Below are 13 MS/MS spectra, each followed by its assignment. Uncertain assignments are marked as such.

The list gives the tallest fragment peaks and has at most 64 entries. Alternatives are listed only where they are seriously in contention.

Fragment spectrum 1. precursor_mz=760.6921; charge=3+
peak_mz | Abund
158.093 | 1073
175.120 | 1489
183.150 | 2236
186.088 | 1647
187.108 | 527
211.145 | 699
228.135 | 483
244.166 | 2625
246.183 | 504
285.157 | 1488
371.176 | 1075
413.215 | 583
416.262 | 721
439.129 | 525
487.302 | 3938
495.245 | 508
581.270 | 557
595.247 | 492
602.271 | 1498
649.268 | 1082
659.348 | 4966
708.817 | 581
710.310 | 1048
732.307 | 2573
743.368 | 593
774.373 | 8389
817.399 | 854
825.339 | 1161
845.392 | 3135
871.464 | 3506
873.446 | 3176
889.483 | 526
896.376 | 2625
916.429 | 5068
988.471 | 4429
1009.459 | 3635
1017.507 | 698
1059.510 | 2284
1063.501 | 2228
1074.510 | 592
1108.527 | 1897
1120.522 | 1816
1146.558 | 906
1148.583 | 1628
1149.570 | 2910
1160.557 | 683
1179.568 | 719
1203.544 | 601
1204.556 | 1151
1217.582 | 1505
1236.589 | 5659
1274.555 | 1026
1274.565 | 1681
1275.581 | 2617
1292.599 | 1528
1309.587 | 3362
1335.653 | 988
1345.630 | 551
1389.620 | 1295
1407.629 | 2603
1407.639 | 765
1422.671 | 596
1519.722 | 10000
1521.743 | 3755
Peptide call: N(deam)GEGVHHIAFGTADVDGDAGAIR [probable]
Fragment matches:
- y1-NH3, 158.093
- y1, 175.120
- y4, 416.262
- y5, 487.302
- b6, 595.247
- y7, 659.348
- b7, 732.307
- y8, 774.373
- a8, 817.399
- b8, 845.392
- y9, 873.446
- b9, 916.429
- y10, 988.471
- y11, 1059.510
- b10, 1063.501
- y22-NH3++, 1074.510
- b11, 1120.522
- y12, 1160.557
- b12-H2O, 1203.544
- y13, 1217.582
- b13-NH3, 1275.581
- b13, 1292.599
- b14-H2O, 1389.620
- b14, 1407.629

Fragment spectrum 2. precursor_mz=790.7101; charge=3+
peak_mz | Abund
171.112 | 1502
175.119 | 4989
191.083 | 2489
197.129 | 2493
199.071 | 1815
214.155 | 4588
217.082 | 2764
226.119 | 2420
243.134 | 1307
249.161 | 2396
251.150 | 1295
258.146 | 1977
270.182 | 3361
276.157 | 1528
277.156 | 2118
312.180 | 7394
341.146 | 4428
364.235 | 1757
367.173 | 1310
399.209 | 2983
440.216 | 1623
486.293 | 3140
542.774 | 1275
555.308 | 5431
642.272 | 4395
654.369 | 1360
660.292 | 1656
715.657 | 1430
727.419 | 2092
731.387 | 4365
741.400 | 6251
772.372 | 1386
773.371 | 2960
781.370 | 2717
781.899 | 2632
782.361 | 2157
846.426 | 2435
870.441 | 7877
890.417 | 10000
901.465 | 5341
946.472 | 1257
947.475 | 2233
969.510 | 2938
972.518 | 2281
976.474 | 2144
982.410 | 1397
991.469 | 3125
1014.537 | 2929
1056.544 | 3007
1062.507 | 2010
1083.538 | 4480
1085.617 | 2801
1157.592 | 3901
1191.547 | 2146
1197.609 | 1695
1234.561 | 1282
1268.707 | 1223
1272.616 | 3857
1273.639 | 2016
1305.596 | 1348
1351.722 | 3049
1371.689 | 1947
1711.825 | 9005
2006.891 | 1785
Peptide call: ILHSIYWHNM(ox)TGDGGGEPLEK [possible]
Fragment matches:
- y2-H2O, 258.146
- y2, 276.157
- b3, 364.235
- y4, 486.293
- b6, 727.419
- y18, 2006.891

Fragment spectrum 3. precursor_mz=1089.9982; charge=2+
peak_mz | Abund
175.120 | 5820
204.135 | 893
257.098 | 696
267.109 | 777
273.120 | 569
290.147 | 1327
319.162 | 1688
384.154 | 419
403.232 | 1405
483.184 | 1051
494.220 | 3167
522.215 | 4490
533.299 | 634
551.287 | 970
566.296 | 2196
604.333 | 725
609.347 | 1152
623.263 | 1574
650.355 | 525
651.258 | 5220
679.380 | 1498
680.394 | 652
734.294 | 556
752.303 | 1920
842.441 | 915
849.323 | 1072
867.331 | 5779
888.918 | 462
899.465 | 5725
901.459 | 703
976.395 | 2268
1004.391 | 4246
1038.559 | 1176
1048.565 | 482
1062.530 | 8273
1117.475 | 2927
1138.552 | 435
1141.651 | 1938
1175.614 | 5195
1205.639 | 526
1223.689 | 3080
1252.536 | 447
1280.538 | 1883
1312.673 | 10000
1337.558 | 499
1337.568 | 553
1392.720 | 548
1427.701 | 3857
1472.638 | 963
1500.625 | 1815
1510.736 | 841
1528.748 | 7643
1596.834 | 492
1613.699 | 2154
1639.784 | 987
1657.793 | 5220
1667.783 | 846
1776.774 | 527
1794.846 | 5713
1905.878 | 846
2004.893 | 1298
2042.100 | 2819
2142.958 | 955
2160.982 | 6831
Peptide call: C(cam)LQ(-nh3)HETDHLYGYLYIDR [likely]
Fragment matches:
- y1, 175.120
- int. HE, 267.109
- y2-NH3, 273.120
- y2, 290.147
- int. YGY, 384.154
- y3, 403.232
- int. HETD, 483.184
- a4, 494.220
- b4, 522.215
- y4, 566.296
- a5, 623.263
- b5, 651.258
- y5, 679.380
- b6-H2O, 734.294
- b6, 752.303
- y6, 842.441
- b7-H2O, 849.323
- b7, 867.331
- y14-H2O++, 888.918
- y7, 899.465
- a8, 976.395
- b8, 1004.391
- y8, 1062.530
- b9, 1117.475
- y9, 1175.614
- b10, 1280.538
- y10, 1312.673
- b11, 1337.558
- y11, 1427.701
- a12, 1472.638
- b12, 1500.625
- y12-H2O, 1510.736
- y12, 1528.748
- b13, 1613.699
- y13-H2O, 1639.784
- y13, 1657.793
- b14, 1776.774
- y14, 1794.846
- y15, 1905.878
- b16, 2004.893

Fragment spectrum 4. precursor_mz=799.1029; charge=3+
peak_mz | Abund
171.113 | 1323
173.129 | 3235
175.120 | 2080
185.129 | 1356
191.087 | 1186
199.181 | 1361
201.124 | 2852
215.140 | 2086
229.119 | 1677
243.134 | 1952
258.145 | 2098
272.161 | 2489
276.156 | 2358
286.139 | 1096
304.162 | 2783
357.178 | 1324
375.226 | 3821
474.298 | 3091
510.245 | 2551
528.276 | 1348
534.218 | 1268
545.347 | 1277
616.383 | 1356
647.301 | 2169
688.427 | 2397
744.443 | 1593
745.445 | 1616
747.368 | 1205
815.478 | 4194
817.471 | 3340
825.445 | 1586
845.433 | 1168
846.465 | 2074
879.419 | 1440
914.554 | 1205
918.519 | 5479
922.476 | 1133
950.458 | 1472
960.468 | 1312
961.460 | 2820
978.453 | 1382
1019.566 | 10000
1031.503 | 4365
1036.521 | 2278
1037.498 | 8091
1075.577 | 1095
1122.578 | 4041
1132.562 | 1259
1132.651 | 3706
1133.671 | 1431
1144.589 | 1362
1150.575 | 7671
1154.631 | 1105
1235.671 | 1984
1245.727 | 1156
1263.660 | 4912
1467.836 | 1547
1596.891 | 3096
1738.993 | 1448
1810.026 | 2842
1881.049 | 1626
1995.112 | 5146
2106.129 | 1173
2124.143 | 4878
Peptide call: no reliable match

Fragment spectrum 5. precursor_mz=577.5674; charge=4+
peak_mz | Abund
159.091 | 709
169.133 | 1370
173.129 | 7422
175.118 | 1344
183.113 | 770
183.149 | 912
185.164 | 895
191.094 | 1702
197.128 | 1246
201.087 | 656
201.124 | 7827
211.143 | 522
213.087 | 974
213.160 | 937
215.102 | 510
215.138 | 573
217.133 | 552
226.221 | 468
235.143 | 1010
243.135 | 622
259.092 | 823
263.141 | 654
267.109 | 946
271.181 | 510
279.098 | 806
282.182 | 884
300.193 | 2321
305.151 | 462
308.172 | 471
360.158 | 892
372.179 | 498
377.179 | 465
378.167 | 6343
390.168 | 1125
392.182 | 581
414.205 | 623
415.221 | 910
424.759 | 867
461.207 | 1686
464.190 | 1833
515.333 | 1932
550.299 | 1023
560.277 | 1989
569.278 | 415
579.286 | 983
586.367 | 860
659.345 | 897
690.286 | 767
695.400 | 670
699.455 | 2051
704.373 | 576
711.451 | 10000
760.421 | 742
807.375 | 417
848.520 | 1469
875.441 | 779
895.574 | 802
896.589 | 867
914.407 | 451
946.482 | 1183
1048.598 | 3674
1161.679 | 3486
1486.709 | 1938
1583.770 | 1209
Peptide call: ESAIHALMMAEAGVPVLAGLVAR with an M+1 precursor [probable]
Fragment matches:
- y1, 175.118
- b6++, 305.151
- y5, 515.333
- y6, 586.367
- y7, 699.455
- b7-H2O, 704.373
- y9, 895.574

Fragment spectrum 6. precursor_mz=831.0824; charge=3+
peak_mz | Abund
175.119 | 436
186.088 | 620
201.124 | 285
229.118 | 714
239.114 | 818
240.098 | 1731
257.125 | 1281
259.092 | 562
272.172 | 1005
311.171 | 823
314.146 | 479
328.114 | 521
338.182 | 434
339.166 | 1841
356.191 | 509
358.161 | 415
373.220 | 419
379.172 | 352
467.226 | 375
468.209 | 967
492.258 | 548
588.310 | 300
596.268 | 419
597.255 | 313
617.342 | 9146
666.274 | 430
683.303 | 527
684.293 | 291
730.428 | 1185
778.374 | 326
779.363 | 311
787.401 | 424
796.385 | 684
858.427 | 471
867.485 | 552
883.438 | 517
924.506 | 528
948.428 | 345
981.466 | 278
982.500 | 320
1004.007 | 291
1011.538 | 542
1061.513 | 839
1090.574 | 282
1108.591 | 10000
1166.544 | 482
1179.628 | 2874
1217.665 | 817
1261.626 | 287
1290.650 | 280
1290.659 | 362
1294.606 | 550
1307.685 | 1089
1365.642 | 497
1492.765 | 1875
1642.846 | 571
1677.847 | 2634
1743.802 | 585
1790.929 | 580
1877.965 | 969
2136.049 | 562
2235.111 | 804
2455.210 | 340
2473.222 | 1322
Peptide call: QQVEESIGQGQQAPSGHIPFTPR [likely]
Fragment matches:
- y1, 175.119
- int. GQ, 186.088
- int. SI, 201.124
- int. VE, 229.118
- b2-H2O, 239.114
- b2-NH3, 240.098
- b2, 257.125
- int. EE, 259.092
- y2, 272.172
- int. QGQ, 314.146
- b3-H2O, 338.182
- b3-NH3, 339.166
- b3, 356.191
- int. VEE, 358.161
- y3, 373.220
- int. PSGH, 379.172
- b4-H2O, 467.226
- b4-NH3, 468.209
- int. PSGHI, 492.258
- b5-H2O, 596.268
- b5-NH3, 597.255
- y5, 617.342
- b6-H2O, 683.303
- y6, 730.428
- b7-H2O, 796.385
- y7, 867.485
- y8, 924.506
- b9-H2O, 981.466
- y19++, 1004.007
- y9, 1011.538
- y10-H2O, 1090.574
- y10, 1108.591
- b11-H2O, 1166.544
- y11, 1179.628
- y12-NH3, 1290.659
- b12-H2O, 1294.606
- y12, 1307.685
- b13-H2O, 1365.642
- y14, 1492.765
- y16, 1677.847
- b17-H2O, 1743.802
- y17, 1790.929
- y18, 1877.965
- y20, 2136.049
- y21, 2235.111

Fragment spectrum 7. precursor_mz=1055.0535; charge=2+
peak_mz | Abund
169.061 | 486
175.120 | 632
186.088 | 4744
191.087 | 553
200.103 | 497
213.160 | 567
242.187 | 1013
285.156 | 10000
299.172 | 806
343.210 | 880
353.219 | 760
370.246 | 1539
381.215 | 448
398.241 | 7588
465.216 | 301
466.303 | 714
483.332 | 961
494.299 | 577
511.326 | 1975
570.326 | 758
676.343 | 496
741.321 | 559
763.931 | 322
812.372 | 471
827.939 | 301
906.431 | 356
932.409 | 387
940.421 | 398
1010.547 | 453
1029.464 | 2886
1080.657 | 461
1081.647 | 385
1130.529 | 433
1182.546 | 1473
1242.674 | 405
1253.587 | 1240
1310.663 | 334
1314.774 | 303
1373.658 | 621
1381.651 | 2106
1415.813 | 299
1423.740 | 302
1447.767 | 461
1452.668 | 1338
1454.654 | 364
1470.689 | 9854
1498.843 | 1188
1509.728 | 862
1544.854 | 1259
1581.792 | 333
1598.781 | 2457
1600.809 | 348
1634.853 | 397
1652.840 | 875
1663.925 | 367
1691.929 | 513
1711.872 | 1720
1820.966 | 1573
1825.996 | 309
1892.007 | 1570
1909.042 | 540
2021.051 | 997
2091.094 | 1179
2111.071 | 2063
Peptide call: GQVIIKPGSVTPHTEFEAQA [confident]
Fragment matches:
- b2-NH3, 169.061
- b2, 186.088
- y2-H2O, 200.103
- int. VI, 213.160
- int. IK, 242.187
- b3, 285.156
- a4, 370.246
- b4-NH3, 381.215
- b4, 398.241
- int. PHTE, 465.216
- a5, 483.332
- b5-NH3, 494.299
- b5, 511.326
- int. PHTEFE, 741.321
- b15-H2O++, 763.931
- y8, 932.409
- b19++, 1010.547
- y9, 1029.464
- b11, 1080.657
- y10, 1130.529
- b13, 1314.774
- y13, 1373.658
- b14, 1415.813
- y14-H2O, 1452.668
- y14, 1470.689
- b15, 1544.854
- y15-NH3, 1581.792
- y15, 1598.781
- a16, 1663.925
- b16, 1691.929
- y16, 1711.872
- b17, 1820.966
- b18, 1892.007

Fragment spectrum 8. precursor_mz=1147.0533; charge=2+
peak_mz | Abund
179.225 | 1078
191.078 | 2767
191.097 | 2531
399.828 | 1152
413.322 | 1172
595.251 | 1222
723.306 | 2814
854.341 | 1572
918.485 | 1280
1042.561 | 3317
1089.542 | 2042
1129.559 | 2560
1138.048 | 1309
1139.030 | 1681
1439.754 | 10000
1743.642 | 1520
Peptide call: N(deam)GGEVHQMPVNSPPHAIHGTGR [possible]
Fragment matches:
- b6, 595.251
- b7, 723.306
- b8, 854.341
- y10, 1042.561
- y21++, 1089.542
- prec-H2O++, 1138.048
- y14, 1439.754

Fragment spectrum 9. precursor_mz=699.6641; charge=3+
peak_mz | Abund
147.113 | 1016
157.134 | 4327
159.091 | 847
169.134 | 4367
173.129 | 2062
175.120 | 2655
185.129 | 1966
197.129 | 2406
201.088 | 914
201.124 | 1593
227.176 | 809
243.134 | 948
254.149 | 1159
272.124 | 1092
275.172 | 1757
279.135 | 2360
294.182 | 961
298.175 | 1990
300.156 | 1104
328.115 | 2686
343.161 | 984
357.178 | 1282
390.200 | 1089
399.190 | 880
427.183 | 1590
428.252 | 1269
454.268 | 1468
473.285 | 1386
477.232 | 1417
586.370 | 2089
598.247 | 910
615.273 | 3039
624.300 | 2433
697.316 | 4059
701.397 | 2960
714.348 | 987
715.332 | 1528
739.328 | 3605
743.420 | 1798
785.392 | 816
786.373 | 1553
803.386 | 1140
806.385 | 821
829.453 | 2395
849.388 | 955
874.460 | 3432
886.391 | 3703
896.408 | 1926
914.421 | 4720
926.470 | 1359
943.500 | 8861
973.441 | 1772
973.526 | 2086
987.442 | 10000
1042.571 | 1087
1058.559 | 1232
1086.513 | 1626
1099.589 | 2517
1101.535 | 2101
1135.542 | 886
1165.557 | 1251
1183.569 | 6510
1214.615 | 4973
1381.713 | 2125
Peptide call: EAVKN(deam)GDAQPVTFDFSDAGK [probable]
Fragment matches:
- y1, 147.113
- b2, 201.088
- y3, 275.172
- int. PVT, 298.175
- b3, 300.156
- y4, 390.200
- b4, 428.252
- y5, 477.232
- y6, 624.300
- b7-H2O, 697.316
- b7, 715.332
- y7, 739.328
- y8, 886.391
- b9-H2O, 896.408
- b9, 914.421
- y9, 987.442
- y10, 1086.513
- y11-H2O, 1165.557
- y11, 1183.569

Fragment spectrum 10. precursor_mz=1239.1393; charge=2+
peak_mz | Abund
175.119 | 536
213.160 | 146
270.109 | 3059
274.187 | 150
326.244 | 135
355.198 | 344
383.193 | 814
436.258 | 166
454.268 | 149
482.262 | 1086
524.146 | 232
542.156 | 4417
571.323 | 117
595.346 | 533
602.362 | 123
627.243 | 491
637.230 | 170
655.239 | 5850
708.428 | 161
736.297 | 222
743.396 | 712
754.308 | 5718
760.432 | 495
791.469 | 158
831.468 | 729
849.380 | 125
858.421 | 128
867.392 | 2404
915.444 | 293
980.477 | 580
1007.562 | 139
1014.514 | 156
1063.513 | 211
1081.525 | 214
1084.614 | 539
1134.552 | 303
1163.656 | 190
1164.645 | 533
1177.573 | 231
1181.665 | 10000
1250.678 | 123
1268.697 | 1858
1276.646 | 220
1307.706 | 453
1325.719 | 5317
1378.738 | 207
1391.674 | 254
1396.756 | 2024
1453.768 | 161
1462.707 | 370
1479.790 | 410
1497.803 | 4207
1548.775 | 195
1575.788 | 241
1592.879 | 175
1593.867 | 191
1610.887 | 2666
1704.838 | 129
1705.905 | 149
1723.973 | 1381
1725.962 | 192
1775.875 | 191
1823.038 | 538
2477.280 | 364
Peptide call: C(pyrocam)EPGDIVIITAGSPPGVAGTTNLVR [likely]
Fragment matches:
- y1, 175.119
- int. IV, 213.160
- int. PGD, 270.109
- y2, 274.187
- int. IVI, 326.244
- int. PGDI, 383.193
- int. PGDIV, 482.262
- b5-H2O, 524.146
- b5, 542.156
- int. PGDIVI, 595.346
- y5, 602.362
- a6, 627.243
- b6-H2O, 637.230
- b6, 655.239
- b7-H2O, 736.297
- b7, 754.308
- y7, 760.432
- y8, 831.468
- b8-H2O, 849.380
- b8, 867.392
- b9, 980.477
- b10-H2O, 1063.513
- b10, 1081.525
- y11, 1084.614
- b11-H2O, 1134.552
- y12-H2O, 1163.656
- y12-NH3, 1164.645
- y12, 1181.665
- y13-H2O, 1250.678
- y13, 1268.697
- y14-H2O, 1307.706
- y14, 1325.719
- y15-H2O, 1378.738
- y15, 1396.756
- y16-H2O, 1479.790
- y16, 1497.803
- y17-H2O, 1592.879
- y17-NH3, 1593.867
- y17, 1610.887
- y18, 1723.973
- y19, 1823.038
- prec, 2477.280

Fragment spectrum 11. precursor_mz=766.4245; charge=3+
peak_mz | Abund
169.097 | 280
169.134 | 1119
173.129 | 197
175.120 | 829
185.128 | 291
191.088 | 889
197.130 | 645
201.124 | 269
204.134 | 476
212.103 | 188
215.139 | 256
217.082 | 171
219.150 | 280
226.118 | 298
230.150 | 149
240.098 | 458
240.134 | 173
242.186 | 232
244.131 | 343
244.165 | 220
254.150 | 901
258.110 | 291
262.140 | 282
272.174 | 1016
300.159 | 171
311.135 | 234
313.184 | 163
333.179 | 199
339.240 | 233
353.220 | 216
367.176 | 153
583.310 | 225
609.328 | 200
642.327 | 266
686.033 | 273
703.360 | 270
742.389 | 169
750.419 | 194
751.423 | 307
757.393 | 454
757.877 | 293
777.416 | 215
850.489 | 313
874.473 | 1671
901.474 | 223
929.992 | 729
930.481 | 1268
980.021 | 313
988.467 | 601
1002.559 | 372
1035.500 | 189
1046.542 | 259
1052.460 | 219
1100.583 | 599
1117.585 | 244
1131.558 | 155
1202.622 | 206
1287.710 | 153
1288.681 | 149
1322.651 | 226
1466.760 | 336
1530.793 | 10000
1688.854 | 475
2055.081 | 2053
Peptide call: IKPVGITN(deam)GQGLDKPPAYLADK with an M+1 precursor [probable] or IKPVGITNGQ(deam)GLDKPPAYLADK with an M+1 precursor [unlikely]
Fragment matches, assuming the first:
- b2, 242.186
- y2-H2O, 244.131
- int. PVG, 254.150
- y2, 262.140
- int. LAD, 300.159
- y3, 333.179
- b3, 339.240
- int. PVGITN(deam), 583.310
- y5, 609.328
- b15-H2O++, 751.423
- y7, 777.416
- y8, 874.473
- y17++, 901.474
- y18++, 929.992
- y9, 1002.559
- y10-NH3, 1100.583
- y10, 1117.585
- y12, 1287.710
- y16, 1688.854
- y20, 2055.081

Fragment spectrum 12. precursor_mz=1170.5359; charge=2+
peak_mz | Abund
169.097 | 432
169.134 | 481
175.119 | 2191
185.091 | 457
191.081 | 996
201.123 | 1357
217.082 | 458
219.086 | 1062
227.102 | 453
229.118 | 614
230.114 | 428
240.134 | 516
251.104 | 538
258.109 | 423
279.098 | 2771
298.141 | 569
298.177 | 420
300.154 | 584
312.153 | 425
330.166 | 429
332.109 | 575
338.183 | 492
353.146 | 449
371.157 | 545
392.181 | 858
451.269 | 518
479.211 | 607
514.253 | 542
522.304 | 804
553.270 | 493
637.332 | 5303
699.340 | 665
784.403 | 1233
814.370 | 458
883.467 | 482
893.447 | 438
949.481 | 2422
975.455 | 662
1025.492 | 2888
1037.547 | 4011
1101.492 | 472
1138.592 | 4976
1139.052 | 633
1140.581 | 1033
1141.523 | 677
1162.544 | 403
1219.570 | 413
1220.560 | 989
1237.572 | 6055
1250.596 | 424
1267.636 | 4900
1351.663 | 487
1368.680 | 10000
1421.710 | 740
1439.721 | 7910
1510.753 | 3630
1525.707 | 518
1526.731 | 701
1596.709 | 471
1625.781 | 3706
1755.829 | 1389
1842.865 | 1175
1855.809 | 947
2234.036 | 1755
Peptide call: DPGTLSQDTWPN(deam)GTTEDSLFR with an M+2 precursor [probable]
Fragment matches:
- y1, 175.119
- a2, 185.091
- int. EDS, 332.109
- b4-H2O, 353.146
- b4, 371.157
- y4, 522.304
- y5, 637.332
- y17-H2O++, 975.455
- y9, 1025.492
- b10, 1101.492
- y11-H2O, 1219.570
- y11, 1237.572

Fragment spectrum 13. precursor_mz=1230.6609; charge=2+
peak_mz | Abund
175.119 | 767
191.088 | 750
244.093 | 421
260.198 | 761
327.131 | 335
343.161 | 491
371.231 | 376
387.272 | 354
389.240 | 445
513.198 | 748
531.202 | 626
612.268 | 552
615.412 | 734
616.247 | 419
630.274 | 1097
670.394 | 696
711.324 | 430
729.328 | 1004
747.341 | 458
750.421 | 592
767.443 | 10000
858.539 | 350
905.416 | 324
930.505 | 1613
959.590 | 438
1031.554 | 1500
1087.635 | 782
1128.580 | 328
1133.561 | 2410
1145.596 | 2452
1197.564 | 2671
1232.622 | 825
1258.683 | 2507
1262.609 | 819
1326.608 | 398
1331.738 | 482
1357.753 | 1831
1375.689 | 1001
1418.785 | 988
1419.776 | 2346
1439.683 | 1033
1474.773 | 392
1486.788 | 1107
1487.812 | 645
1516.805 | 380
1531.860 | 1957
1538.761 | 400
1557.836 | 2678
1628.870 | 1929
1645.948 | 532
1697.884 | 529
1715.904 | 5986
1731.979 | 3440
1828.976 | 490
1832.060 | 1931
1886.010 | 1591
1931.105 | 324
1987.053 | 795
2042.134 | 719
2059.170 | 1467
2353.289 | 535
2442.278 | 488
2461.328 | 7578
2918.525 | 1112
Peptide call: SAEN(deam)GAVVSLISEDKTSGVLLELK [likely]
Fragment matches:
- y2, 260.198
- y3-H2O, 371.231
- y3, 389.240
- b6-H2O, 513.198
- b6, 531.202
- b7-H2O, 612.268
- y5, 615.412
- b7, 630.274
- b8-H2O, 711.324
- b8, 729.328
- y8, 858.539
- y9, 959.590
- y12, 1331.738
- y13, 1418.785
- y14, 1531.860
- y16, 1731.979

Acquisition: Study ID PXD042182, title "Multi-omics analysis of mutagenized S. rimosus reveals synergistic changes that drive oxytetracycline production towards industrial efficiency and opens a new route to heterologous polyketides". The specimen is from Streptomyces rimosus subsp. rimosus. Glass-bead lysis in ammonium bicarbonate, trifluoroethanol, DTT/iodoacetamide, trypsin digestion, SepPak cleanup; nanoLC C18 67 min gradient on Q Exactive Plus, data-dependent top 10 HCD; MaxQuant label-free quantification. Protease: trypsin. Charge deconvolution was applied to those fragments whose charge was readable.